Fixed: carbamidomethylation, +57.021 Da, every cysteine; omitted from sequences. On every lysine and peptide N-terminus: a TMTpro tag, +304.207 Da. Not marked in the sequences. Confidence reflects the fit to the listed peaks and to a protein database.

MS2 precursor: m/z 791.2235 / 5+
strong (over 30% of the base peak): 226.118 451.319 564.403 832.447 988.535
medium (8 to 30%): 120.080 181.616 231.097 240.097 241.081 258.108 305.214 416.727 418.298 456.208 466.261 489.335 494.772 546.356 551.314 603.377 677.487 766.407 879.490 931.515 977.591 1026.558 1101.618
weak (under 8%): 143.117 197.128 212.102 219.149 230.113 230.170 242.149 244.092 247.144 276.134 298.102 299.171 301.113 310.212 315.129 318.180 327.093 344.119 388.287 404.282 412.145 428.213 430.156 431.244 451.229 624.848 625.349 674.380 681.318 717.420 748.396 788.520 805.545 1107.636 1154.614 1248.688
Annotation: 451.319 is y1 +K | 564.403 is y2 +L | 677.487 is y3 +I | 805.545 is y4 +Q | 977.591 is y6 +GD | 418.298 is b1 +L | 489.335 is b2 +A | 546.356 is b3 +G | 603.377 is b4 +G | 717.420 is b5 +N | 832.447 is b6 +D | 931.515 is b7 +V | 988.535 is b8 +G | 1101.618 is b9 +I | 1248.688 is b10 +F | 788.520 is y4-NH3 | 219.149 is FV-CO internal | 230.113 is QE-CO internal | 240.097 is QE-H2O internal | 242.149 is IQ internal | 244.092 is DQ internal | 247.144 is FV internal | 258.108 is QE internal | 299.171 is GIQ internal | 301.113 is GDQ internal | 315.129 is QEG internal | 318.180 is GIF internal | 344.119 is GGND internal | 428.213 is GIQE internal | 430.156 is QEGD internal | 120.080 is F immonium | 305.214 is cleaved tag
Assignment: LAGGNDVGIFVAGIQEGTSAEQEGLQEGDQILK, probable
Modifications: only the fixed ones
Chemical formula: C159[13C]14H281N41[15N]4O59
Theoretical neutral mass: 3951.0722 Da
Precursor mass error: +2.2 ppm
Intensity explained: 63%
Measured neutral mass: 3951.081 Da

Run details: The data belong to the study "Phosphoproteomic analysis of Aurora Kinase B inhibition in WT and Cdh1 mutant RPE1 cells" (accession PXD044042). The sample comes from Homo sapiens. Protease used: trypsin. The peptide ions were fragmented by HCD; the mass spectrometer was Orbitrap Eclipse.